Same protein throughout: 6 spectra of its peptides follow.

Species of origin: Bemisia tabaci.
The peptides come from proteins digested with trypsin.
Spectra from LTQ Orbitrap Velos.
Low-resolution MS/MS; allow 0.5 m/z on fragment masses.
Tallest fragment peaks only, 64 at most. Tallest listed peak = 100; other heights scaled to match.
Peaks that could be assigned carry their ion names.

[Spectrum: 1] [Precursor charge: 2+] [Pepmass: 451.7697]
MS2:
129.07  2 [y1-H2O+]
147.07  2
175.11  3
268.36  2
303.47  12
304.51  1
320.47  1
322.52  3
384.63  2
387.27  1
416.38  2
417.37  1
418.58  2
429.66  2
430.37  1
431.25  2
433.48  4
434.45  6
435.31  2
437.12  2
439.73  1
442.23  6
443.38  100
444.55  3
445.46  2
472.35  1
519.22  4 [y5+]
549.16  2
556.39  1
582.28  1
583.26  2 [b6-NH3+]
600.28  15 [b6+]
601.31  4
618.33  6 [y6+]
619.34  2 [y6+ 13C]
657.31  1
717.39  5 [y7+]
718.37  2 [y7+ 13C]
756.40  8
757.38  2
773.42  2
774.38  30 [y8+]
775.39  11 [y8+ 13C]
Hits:
#1 KGVVTDGVK, 0.99

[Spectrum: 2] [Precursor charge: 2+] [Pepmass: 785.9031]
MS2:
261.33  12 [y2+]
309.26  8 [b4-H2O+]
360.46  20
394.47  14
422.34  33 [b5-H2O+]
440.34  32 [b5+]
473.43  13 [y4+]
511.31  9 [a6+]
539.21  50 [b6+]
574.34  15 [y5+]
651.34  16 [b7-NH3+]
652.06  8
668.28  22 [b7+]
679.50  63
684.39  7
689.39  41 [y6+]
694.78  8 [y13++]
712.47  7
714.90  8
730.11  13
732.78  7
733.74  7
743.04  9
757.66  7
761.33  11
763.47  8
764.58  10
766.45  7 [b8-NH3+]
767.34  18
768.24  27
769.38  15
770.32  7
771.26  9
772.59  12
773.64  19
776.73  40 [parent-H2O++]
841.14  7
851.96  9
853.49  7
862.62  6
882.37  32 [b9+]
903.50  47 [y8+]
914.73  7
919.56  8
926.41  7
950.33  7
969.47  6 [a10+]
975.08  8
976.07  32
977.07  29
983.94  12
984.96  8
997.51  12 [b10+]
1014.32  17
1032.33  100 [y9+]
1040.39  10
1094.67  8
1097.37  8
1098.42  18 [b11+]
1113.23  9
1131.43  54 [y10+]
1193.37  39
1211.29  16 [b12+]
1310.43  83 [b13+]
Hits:
#1 [Gln->pyro-Glu]-QAGSIVEDVDTLVNK, 0.99

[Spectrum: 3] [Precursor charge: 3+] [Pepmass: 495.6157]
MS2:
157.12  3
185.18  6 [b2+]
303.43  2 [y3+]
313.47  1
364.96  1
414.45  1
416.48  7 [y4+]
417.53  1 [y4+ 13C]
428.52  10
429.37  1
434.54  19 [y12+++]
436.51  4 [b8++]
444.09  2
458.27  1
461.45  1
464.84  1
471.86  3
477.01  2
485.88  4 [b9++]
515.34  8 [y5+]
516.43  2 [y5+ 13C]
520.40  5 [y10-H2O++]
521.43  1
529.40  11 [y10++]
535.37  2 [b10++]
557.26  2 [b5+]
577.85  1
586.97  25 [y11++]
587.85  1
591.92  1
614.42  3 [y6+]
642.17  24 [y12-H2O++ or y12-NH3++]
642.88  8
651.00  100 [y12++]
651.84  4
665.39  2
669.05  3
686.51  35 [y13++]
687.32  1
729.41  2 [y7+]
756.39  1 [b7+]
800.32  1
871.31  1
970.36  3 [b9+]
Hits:
#1 LAQDEKADVVIVGK, 0.99

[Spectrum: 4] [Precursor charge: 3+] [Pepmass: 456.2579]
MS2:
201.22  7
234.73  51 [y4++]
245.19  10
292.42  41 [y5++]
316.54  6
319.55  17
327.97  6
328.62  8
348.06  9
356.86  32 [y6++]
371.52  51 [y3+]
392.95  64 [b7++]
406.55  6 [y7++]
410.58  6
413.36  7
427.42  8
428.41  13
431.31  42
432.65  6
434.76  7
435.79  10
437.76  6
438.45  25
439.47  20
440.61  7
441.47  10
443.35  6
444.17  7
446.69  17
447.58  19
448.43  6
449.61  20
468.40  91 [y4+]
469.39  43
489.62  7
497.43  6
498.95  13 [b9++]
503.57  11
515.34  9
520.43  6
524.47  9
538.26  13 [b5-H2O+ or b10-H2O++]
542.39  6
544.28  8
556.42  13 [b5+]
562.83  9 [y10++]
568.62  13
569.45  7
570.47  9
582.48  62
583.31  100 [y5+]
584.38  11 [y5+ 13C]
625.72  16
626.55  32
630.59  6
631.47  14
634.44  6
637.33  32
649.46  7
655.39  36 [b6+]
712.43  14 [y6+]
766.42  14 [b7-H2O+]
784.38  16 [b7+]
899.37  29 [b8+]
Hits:
#1 IEIISVEDPPVR, 0.99

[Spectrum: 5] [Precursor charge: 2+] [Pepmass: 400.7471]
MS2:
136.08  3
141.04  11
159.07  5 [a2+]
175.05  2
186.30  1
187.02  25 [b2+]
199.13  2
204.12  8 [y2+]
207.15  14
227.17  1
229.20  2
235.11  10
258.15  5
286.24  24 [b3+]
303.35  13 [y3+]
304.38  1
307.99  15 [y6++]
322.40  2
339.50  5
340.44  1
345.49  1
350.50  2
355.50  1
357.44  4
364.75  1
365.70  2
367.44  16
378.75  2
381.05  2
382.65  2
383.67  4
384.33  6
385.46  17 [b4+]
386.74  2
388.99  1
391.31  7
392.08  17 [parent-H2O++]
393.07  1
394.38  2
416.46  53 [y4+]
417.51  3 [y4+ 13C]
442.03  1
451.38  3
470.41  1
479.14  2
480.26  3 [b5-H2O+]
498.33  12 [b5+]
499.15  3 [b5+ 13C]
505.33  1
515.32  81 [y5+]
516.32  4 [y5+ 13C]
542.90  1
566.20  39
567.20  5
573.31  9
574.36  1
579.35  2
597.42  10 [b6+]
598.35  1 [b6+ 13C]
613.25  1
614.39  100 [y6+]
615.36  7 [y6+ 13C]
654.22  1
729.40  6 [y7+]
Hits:
#1 ADVVIVGK, 0.99

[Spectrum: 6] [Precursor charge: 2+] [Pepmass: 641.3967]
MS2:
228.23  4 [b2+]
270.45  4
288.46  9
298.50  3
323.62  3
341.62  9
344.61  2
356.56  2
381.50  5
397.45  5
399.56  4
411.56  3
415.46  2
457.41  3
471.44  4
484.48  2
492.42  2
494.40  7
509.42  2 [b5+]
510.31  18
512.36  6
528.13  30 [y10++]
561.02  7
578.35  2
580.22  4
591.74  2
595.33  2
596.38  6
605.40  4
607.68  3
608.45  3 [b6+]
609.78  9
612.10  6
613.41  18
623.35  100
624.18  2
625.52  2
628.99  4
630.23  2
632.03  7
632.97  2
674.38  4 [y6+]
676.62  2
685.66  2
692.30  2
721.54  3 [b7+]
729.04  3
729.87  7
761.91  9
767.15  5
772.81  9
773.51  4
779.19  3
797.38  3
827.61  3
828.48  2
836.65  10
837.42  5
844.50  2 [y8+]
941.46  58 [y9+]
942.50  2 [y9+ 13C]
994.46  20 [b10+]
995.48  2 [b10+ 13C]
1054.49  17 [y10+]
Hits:
#1 VKLPAVISADLR, 0.99

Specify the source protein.
Electron transfer flavoprotein subunit beta (BEMITA_LOCUS3692, A0A9P0EYD9).

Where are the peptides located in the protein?
KGVVTDGVK (25-33), LAQDEKADVVIVGK (109-122), ADVVIVGK (115-122), VKLPAVISADLR (173-184), IEIISVEDPPVR (220-231), QAGSIVEDVDTLVNK (232-246).

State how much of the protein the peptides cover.
Coverage by residue: 62 of 253 (25%).